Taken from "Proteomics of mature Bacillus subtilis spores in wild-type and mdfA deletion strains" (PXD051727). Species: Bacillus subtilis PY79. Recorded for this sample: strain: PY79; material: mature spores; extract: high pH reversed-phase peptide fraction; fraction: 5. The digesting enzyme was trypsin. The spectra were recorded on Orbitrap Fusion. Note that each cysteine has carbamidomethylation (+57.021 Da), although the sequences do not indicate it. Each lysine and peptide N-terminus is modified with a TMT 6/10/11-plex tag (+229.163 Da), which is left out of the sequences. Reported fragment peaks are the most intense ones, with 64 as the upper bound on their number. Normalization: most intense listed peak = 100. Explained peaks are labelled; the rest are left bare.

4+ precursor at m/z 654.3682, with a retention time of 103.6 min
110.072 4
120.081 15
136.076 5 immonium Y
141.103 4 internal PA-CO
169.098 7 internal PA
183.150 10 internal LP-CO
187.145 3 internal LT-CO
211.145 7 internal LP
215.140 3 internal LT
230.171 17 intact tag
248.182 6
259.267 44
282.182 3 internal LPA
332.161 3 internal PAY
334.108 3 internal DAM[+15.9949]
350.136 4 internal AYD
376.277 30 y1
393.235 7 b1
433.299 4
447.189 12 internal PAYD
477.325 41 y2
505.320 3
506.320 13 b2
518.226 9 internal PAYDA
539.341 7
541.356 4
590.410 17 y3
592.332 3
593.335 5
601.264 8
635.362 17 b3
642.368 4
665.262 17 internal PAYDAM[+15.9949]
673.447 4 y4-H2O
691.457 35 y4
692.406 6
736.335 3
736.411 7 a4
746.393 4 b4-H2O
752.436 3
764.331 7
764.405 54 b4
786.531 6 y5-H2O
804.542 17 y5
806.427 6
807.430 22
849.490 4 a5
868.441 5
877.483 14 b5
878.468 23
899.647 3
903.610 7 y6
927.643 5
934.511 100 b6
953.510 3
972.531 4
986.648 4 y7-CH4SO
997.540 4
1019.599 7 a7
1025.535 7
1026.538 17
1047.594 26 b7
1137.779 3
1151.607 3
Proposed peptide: YIEELGLPAYDAM[+15.9949]VLTLTK
Conf.: confident
Modifications: oxidation on M13
Calculated monoisotopic mass: 2613.4381 Da
Intensity explained: 69%
Protein: Aspartyl/glutamyl-tRNA(Asn/Gln) amidotransferase subunit B (gatB, A0A086DQ38)
Position in protein: 304-322
Organism: Bacillus subtilis
Residues the ladder does not order: P8-M13